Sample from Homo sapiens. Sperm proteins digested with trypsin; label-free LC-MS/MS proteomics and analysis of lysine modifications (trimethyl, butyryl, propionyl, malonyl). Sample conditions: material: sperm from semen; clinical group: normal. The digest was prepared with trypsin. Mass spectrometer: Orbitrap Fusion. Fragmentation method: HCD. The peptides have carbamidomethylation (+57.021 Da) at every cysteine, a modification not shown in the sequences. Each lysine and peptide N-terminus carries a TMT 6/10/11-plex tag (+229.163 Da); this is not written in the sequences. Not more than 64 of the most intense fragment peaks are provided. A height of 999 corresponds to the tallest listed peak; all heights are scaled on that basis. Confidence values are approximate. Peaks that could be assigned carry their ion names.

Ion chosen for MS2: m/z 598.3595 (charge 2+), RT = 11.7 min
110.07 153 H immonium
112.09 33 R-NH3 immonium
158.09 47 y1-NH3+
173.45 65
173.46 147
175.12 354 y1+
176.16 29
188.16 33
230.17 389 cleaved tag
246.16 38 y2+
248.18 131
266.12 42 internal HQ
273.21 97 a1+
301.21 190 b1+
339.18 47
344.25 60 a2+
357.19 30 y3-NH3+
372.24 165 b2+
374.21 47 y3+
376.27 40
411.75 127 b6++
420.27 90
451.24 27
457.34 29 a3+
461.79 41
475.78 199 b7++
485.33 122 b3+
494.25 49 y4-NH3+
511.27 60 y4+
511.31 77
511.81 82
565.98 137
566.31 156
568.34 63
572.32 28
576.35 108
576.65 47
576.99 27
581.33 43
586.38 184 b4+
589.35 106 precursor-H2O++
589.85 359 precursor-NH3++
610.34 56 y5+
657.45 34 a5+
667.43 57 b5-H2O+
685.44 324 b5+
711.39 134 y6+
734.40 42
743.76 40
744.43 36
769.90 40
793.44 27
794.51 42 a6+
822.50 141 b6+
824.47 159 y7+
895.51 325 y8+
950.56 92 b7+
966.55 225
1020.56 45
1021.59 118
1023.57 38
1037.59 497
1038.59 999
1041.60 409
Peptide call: AALTVHQAR (prob. 0.99)
PTMs: only the fixed ones | Error: +0.7 ppm | Share of listed intensity explained: 52% | Cleavages seen: 8 of 8 | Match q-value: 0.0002 | From protein: RUS family member 1 (RUSF1, Q96GQ5) | Protein positions: 212-220 | Species: Homo sapiens | Measured neutral mass: 1194.704 Da | Stretches of unproven order: none